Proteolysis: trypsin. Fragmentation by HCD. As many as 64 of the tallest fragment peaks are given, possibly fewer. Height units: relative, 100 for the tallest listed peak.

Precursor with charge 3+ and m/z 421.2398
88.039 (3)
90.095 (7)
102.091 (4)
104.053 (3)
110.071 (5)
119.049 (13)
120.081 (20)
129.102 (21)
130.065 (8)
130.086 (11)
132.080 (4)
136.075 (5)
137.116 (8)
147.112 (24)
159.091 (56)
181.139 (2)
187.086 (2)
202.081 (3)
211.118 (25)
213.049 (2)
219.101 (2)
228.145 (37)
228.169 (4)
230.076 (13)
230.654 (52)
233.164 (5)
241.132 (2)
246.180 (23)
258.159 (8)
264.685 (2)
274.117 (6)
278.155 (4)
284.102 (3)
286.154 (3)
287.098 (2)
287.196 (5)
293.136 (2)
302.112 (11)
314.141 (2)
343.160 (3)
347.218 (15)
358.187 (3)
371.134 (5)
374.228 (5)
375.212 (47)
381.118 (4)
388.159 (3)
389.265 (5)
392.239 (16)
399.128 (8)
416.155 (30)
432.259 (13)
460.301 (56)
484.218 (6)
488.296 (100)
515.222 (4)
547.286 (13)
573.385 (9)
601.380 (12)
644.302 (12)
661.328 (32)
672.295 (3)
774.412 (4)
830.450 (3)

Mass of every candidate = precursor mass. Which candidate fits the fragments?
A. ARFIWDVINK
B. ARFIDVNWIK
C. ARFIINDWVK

C; ARFIINDWVK. Matching b and y ions: 5 for A, 5 for B and 11 for C.

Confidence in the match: near certain
Peak labels:
88.039 → Imm-D
120.081 → Imm-F
129.102 → y1-H2O
130.086 → y1-NH3
147.112 → y1
159.091 → Imm-W
202.081 → internal-ND-CO
211.118 → b2-NH3
228.145 → b2
228.169 → y2-H2O
230.076 → internal-ND
246.180 → y2
258.159 → internal-WV-CO
274.117 → internal-DW-CO
286.154 → internal-WV
302.112 → internal-DW
343.160 → internal-IND
347.218 → a3
358.187 → b3-NH3
375.212 → b3
416.155 → internal-NDW
432.259 → y3
460.301 → a4
488.296 → b4
515.222 → internal-NDWV
547.286 → y4
573.385 → a5
601.380 → b5
644.302 → y5-NH3
661.328 → y5
774.412 → y6
830.450 → b7